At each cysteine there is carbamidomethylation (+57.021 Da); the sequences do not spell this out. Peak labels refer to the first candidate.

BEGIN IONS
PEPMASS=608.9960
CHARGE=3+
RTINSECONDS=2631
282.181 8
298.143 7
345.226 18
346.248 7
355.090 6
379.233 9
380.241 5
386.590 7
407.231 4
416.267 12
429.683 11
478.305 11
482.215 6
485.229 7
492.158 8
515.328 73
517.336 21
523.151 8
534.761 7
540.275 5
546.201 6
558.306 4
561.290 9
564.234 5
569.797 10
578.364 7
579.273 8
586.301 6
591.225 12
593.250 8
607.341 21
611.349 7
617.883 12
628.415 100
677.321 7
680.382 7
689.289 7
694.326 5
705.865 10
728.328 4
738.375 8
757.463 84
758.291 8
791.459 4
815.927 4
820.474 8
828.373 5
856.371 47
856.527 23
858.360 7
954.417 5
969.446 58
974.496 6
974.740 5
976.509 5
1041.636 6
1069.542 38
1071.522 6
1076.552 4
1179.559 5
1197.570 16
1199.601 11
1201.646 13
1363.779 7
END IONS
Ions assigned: 345.226 y3, 416.267 y4, 515.328 y5, 628.415 y6, 757.463 y7, 379.233 y7(2+), 856.527 y8, 617.883 y12(2+), 1363.779 y13, 591.225 b5, 856.371 b8, 969.446 b9, 1197.570 b11, 1179.559 b11-H2O, 828.373 a8, 282.181 PAL internal, 478.305 PPALV internal, 492.158 MACE internal
Top hit: VMACEPPALVELVAAVR, probability 0.99
Chemical formula: C80H137N21O23S2
Precursor neutral mass: 1823.966 Da
Residues the ladder does not order: V1-C4, P6-A8, A15-R17

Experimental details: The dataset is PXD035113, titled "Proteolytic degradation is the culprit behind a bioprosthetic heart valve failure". Biological source: Homo sapiens. The protease here was trypsin. The mass spectrometer was maXis.